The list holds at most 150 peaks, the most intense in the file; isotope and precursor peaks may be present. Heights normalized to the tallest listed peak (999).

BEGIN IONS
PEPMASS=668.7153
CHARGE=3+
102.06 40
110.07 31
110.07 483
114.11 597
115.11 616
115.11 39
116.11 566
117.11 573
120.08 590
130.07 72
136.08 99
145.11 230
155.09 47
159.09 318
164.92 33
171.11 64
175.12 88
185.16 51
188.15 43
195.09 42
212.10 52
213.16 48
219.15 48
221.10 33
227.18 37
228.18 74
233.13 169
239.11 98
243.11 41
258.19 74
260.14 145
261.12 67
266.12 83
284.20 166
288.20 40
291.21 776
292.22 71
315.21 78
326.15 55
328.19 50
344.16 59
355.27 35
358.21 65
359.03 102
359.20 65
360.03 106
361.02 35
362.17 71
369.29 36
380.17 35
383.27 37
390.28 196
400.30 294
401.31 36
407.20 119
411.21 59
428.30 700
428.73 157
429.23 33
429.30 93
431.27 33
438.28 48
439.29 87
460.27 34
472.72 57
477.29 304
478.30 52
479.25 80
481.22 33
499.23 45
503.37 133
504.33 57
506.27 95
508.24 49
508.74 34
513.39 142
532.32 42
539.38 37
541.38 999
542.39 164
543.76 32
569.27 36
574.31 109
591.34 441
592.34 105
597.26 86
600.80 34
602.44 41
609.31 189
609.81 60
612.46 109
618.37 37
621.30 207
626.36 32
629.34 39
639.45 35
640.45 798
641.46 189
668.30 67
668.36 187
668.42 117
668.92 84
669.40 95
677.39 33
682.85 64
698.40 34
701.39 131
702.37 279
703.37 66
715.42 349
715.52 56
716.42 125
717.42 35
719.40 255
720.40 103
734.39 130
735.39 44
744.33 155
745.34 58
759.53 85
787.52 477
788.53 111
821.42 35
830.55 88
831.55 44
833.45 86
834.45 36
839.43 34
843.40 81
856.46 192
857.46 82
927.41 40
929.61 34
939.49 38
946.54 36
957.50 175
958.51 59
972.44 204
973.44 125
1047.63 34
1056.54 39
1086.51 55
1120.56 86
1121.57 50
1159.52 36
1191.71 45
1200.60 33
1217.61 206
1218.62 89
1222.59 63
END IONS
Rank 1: [+144.1021]-LGLLVFPYTHQNWK[+144.1021] [0.99]
Modified residues: an iTRAQ 4-plex tag on the N-terminus and an iTRAQ 4-plex tag on K14; Elemental formula: C92[13C]6H146N22[15N]2O21; Mass error: +0.2 ppm; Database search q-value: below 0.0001; Species: Mus musculus; Observed mass: 2003.124 Da; Residues whose order the peaks leave open: none
Fragment matches: {"110.07": "imm. H", "114.11": "tag reporter", "115.11": "tag reporter", "115.11": "tag reporter", "116.11": "tag reporter", "117.11": "tag reporter", "120.08": "imm. F", "136.08": "imm. Y", "145.11": "cleaved tag", "159.09": "imm. W", "171.11": "internal GL", "185.16": "internal LV-CO", "213.16": "internal LV", "221.10": "internal TH-H2O", "227.18": "internal LL", "233.13": "internal PY-CO", "239.11": "internal TH", "243.11": "internal QN", "258.19": "b1", "261.12": "internal PY", "266.12": "internal HQ", "284.20": "internal GLL", "291.21": "y1", "292.22": "y1 iso1", "315.21": "b2", "344.16": "internal PYT-H2O", "362.17": "internal PYT", "380.17": "internal HQN", "383.27": "internal GLLV", "400.30": "a3", "401.31": "a3 iso1", "428.30": "b3", "428.73": "y5++", "429.23": "y5++ iso1", "429.30": "b3 iso1", "460.27": "y2-NH3", "477.29": "y2", "478.30": "y2 iso1", "479.25": "y6++", "481.22": "internal THQN", "499.23": "internal PYTH", "513.39": "a4", "541.38": "b4", "542.39": "b4 iso1", "574.31": "y3-NH3", "591.34": "y3", "592.34": "y3 iso1", "600.80": "y8-NH3++", "609.31": "y8++", "609.81": "y8++ iso1", "612.46": "a5", "640.45": "b5", "641.46": "b5 iso1", "682.85": "y9++", "698.40": "b11-H2O++", "701.39": "y4-H2O", "702.37": "y4-NH3", "703.37": "y4-NH3 iso1", "719.40": "y4", "720.40": "y4 iso1", "759.53": "a6", "787.52": "b6", "788.53": "b6 iso1", "839.43": "y5-NH3", "856.46": "y5", "857.46": "y5 iso1", "939.49": "y6-H2O", "957.50": "y6", "958.51": "y6 iso1", "1047.63": "b8", "1120.56": "y7", "1121.57": "y7 iso1", "1200.60": "y8-NH3", "1217.61": "y8", "1218.62": "y8 iso1"}

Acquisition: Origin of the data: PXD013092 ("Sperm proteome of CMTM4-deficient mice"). Organism of origin: Mus musculus. The protease used was trypsin. Mass spectrometer: Q Exactive.